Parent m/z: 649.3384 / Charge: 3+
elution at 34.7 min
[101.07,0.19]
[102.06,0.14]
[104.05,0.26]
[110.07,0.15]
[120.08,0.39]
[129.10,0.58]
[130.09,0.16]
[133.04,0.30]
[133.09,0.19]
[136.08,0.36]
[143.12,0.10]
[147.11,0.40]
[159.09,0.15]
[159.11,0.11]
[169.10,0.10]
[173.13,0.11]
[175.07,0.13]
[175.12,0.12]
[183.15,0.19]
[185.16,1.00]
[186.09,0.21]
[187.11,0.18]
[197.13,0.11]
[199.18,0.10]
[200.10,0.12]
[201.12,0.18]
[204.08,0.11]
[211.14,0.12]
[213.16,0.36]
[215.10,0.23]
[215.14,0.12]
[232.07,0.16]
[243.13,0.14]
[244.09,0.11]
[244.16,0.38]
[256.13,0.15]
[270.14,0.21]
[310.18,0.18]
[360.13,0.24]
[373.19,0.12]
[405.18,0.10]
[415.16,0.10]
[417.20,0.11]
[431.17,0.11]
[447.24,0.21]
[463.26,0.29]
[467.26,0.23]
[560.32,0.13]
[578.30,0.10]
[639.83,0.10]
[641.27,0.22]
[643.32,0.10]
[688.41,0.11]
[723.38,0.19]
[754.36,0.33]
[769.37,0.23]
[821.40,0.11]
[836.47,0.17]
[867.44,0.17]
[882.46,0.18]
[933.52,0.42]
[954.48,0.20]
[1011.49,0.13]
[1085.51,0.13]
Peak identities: 101.07 [Q immonium], 110.07 [H immonium], 129.10 [y1-H2O], 130.09 [y1-NH3], 133.04 [C(cam) immonium], 136.08 [Y immonium], 147.11 [y1], 185.16 [a2], 213.16 [b2], 310.18 [y2], 360.13 [internal C(+57.02)AQ], 373.19 [b3], 431.17 [internal C(+57.02)AQA], 447.24 [y3], 467.26 [y7++], 560.32 [y4], 643.32 [b6], 723.38 [y5], 836.47 [y6], 933.52 [y7]
What it could be:
1. LVC(+57.02)AQAANANPLYLHYK (confidence 0.99)
Modified residues: carbamidomethylation on C3; Elemental formula: C88H136N24O24S; Calculated monoisotopic mass: 1944.9880 Da; Error: +2.8 ppm; Intensity explained: 44%; Observed mass: 1944.993 Da; Order not fixed by the main ion series: L1-V2, A4-A6, A7-N10

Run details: The sample under study is from Arabidopsis thaliana. Recorded for this sample: material: anthers; time: flower stage 12-15; genotype: QQS overexpression (35S:QQS-Flag); extract: anti-FLAG immunoprecipitation. The proteins underwent trypsin digestion. Instrument: LTQ (fragmentation by HCD).